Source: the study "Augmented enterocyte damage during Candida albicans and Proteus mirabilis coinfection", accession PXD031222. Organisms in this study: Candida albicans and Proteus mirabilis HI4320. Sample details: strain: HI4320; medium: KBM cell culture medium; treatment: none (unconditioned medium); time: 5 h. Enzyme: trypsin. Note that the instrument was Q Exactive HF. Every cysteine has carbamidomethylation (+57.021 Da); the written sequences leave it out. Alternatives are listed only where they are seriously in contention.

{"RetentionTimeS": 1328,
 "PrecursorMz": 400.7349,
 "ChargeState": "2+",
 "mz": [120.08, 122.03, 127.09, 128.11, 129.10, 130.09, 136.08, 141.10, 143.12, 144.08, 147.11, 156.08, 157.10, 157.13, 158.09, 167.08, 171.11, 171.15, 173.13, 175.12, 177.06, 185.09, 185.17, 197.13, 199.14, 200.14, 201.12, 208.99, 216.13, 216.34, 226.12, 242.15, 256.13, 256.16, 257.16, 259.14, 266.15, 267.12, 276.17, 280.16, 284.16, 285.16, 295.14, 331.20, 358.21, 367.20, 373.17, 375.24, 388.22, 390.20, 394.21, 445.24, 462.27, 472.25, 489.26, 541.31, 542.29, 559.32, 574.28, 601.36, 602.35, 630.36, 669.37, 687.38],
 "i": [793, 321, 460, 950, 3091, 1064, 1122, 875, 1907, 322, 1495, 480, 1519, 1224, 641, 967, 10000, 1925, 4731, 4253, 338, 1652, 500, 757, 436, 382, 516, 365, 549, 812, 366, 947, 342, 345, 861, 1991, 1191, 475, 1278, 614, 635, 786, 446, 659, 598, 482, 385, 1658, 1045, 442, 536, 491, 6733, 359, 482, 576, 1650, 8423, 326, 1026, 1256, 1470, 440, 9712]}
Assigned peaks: y(1) 175.12, y(2) 276.17, y(3) 375.24, y(4) 462.27, y(5) 559.32, y(5)^2 280.16, y(6) 630.36, y(7) 687.38, b(2) 171.11, b(3) 242.15, y(1)-NH3 158.09, y(2)-NH3 259.14, y(3)-NH3 358.21, y(4)-NH3 445.24, y(5)-H2O 541.31, y(5)-NH3 542.29, y(7)-H2O 669.37, a(2) 143.12, internal-PS-CO 157.10, internal-PS-H2O 167.08, internal-VT-CO 173.13, internal-PS 185.09, internal-VT 201.12, internal-GAP 226.12, internal-APS 256.13, internal-PSV-H2O 266.15, internal-PSV 284.16
Candidate: IGAPSVTR
Reliability: 0.99
Also possible: none found
Modifications: none; Molecular formula: C34H61N11O11; Theoretical neutral mass: 799.4552 Da; Precursor error: +0.1 ppm; Matched intensity: 70%; Cleavages seen: 7 of 7; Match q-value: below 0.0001; Protein's organism: Proteus mirabilis
Likely also present: VVLTGPSK/2 at m/z 400.75, with y(1) 147.11, b(2) 199.14, y(3) 331.20, y(4) 388.22, y(5) 489.26, y(6) 602.35